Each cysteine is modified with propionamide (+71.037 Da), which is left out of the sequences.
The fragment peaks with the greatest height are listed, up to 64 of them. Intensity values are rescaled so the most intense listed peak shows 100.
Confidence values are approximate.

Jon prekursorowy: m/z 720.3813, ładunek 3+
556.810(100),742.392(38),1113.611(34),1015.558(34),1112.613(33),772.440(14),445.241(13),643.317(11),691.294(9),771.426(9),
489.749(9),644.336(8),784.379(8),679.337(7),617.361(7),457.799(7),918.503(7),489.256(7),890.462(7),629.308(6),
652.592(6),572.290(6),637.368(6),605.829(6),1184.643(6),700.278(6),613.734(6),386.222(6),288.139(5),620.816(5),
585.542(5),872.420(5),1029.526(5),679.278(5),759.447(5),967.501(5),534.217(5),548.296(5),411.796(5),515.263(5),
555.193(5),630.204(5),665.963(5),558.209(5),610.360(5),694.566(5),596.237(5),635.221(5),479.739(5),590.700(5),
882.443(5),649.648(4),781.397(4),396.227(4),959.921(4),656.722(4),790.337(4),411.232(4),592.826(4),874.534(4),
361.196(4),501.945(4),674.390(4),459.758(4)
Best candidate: INCVAAVFSAPPFPAAIGSQK (prob. 90%)
Modifications: only the fixed ones
Elemental formula: C99H155N25O27S
Calculated mass: 2158.1245 Da
Precursor error: -1.1 ppm
Organism: Homo sapiens
Measured neutral mass: 2158.122 Da
Order not fixed by the main ion series: I1-A5, F8-A10, A15-K21
Marked peaks: 386.222 y8 2+, 459.758 y9 2+, 548.296 y11-NH3 2+, 556.810 y11 2+, 572.290 b5, 643.317 b6, 674.390 y7, 742.392 b7, 771.426 y8, 872.420 b8-NH3, 918.503 y9, 1015.558 y10, 1029.526 b10-H2O, 1112.613 y11, 1113.611 y11 13C

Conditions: The sample was prepared from Homo sapiens. The protease used was trypsin. Analysis was carried out on timsTOF Pro.